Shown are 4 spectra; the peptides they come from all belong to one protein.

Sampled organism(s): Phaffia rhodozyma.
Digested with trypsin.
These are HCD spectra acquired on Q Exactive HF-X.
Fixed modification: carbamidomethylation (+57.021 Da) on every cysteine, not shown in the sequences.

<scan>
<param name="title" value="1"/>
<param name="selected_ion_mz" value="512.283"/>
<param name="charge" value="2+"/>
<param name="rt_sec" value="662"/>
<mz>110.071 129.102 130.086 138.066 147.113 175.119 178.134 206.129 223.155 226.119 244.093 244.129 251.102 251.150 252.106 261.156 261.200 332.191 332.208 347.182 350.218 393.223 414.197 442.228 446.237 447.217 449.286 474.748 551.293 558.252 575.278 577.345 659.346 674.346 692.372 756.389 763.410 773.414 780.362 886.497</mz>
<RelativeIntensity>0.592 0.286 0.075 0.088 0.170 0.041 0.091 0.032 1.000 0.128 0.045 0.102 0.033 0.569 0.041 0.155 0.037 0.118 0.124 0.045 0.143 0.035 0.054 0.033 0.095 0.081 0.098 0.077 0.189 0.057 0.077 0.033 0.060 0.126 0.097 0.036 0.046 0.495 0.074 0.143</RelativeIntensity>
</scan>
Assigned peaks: immonium H at 110.071, y1-H2O at 129.102, y1-NH3 at 130.086, y1 at 147.113, a2 at 223.155, internal QD at 244.093, y2-NH3 at 244.129, b2 at 251.150, y2 at 261.156, y3 at 332.191, b3-H2O at 332.208, b3 at 350.218, internal VQDA at 414.197, internal VVQD at 442.228, y4 at 447.217, b4 at 449.286, y5-NH3 at 558.252, y5 at 575.278, b5 at 577.345, y6 at 674.346, b6 at 692.372, y7-NH3 at 756.389, b7 at 763.410, y7 at 773.414, y8 at 886.497
Likeliest peptide: HIVVQDANK
Certainty: 99%

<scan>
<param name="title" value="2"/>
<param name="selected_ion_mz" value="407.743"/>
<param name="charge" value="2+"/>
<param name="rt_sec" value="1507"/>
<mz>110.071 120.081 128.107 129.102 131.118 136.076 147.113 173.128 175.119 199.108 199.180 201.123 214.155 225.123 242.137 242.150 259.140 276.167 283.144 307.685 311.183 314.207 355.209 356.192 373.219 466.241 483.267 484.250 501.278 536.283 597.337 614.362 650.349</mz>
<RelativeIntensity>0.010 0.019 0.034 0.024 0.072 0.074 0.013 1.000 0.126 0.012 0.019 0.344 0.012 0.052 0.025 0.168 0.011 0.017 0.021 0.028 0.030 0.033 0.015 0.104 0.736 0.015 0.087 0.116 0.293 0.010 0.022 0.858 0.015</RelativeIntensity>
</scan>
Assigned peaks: a2 at 173.128, y1 at 175.119, internal PT at 199.108, b2 at 201.123, internal IQ-CO at 214.155, y4-H2O++ at 242.137, internal IQ at 242.150, y2-NH3 at 259.140, y2 at 276.167, y5++ at 307.685, b3 at 314.207, y3-H2O at 355.209, y3-NH3 at 356.192, y3 at 373.219, y4-H2O at 483.267, y4-NH3 at 484.250, y4 at 501.278, y5-NH3 at 597.337, y5 at 614.362
Likeliest peptide: SIIQPTR
Certainty: 99%

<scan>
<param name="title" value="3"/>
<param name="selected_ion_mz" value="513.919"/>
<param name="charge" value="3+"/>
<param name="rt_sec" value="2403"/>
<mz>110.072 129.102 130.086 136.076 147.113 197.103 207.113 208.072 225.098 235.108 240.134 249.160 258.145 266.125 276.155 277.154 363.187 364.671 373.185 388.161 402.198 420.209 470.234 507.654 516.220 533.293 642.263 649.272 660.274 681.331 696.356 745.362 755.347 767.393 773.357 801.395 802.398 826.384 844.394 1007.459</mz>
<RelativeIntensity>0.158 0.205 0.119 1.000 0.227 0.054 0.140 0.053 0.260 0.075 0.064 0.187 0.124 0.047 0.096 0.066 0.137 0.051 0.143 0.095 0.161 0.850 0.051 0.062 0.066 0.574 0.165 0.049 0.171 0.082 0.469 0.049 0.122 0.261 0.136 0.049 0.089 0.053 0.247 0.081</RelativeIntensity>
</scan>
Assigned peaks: immonium H at 110.072, y1-H2O at 129.102, y1-NH3 at 130.086, immonium Y at 136.076, y1 at 147.113, internal SH-CO at 197.103, internal AY-CO at 207.113, internal SH at 225.098, internal AY at 235.108, internal YI-CO at 249.160, y2-H2O at 258.145, internal HQ at 266.125, y2 at 276.155, internal YI at 277.154, y3 at 363.187, b3 at 388.161, y4-H2O at 402.198, y4 at 420.209, b4 at 516.220, y5 at 533.293, b6-H2O at 642.263, b6 at 660.274, y6 at 696.356, a7 at 745.362, b7-H2O at 755.347, y7 at 767.393, b7 at 773.357, b8-H2O at 826.384, b8 at 844.394, b9 at 1007.459
Likeliest peptide: YSHQGSLAYIGSEK
Certainty: 99%

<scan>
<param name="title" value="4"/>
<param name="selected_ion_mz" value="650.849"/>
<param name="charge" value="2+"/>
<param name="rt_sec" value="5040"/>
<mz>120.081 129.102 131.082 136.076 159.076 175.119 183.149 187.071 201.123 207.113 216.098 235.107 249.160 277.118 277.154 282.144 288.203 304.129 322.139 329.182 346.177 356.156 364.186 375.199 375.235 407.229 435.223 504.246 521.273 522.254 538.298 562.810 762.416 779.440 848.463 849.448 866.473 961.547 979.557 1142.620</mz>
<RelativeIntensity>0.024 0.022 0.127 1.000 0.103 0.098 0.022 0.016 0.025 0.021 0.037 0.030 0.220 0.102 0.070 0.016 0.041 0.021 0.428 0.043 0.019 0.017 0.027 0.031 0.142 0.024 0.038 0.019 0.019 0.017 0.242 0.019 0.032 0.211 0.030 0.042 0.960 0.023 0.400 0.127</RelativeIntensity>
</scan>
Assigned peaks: a2 at 131.082, immonium Y at 136.076, b2 at 159.076, y1 at 175.119, internal LS at 201.123, internal AY-CO at 207.113, internal SQ at 216.098, internal AY at 235.107, internal YL-CO at 249.160, internal YL at 277.154, y2 at 288.203, b3-H2O at 304.129, b3 at 322.139, internal LSQ at 329.182, internal YLS-H2O at 346.177, internal YLS at 364.186, y3 at 375.235, a4 at 407.229, b4 at 435.223, b5-H2O at 504.246, y4-NH3 at 521.273, b5 at 522.254, y4 at 538.298, y9-H2O++ at 562.810, y6-NH3 at 762.416, y6 at 779.440, y7-H2O at 848.463, y7-NH3 at 849.448, y7 at 866.473, y8-H2O at 961.547, y8 at 979.557, y9 at 1142.620
Likeliest peptide: SAYLSQLYSLR
Certainty: 99%

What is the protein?
NADH:ubiquinone reductase (non-electrogenic) (A0A0F7SUR1).

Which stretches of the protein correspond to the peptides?
SIIQPTR (134-140), HIVVQDANK (330-338), YSHQGSLAYIGSEK (465-478), SAYLSQLYSLR (505-515).

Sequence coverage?
41 of 537 residues covered (8%).